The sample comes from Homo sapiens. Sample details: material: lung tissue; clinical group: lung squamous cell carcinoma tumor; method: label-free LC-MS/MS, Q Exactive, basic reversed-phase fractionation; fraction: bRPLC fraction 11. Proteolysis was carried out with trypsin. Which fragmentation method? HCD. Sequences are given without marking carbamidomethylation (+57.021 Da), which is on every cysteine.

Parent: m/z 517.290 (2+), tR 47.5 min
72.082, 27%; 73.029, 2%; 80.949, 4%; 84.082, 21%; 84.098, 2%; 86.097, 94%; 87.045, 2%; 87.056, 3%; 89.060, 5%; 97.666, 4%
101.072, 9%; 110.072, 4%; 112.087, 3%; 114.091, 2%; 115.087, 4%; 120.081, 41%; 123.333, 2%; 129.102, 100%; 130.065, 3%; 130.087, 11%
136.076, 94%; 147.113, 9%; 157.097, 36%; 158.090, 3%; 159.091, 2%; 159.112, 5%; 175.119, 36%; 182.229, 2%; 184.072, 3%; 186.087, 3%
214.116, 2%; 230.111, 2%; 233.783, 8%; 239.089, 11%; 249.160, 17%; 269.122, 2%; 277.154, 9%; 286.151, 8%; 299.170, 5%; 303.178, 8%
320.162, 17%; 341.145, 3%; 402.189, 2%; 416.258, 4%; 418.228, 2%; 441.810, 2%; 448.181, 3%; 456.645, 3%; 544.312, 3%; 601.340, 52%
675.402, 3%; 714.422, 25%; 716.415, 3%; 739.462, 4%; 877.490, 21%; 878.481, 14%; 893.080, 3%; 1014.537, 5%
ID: (+43.01)-IYLGQLQR
Estimated probability: 0.90
Close rivals: nothing close
PTMs: carbamylation on the N-terminus | Molecular formula: C46H76N14O13 | Bonds covered: 7 of 7 | Protein: Sin3 histone deacetylase corepressor complex component SDS3 (SUDS3, Q9H7L9) | Position in protein: 310-317 | Taxon: Homo sapiens | Stretches of unproven order: none
Labelled peaks:
| m/z | ion |
|---|---|
| 175.119 | y1 |
| 303.178 | y2 |
| 416.258 | y3 |
| 544.312 | y4 |
| 601.340 | y5 |
| 714.422 | y6 |
| 877.490 | y7 |
| 157.097 | b1 |
| 320.162 | b2 |
| 158.090 | y1-NH3 |
| 286.151 | y2-NH3 |
| 129.102 | a1 |
| 186.087 | int(GQ) |
| 249.160 | int(YL-CO) |
| 277.154 | int(YL) |
| 299.170 | int(LGQ) |
| 86.097 | immonium L/I |
| 101.072 | immonium Q |
| 112.087 | immonium R-NH3 |
| 136.076 | immonium Y |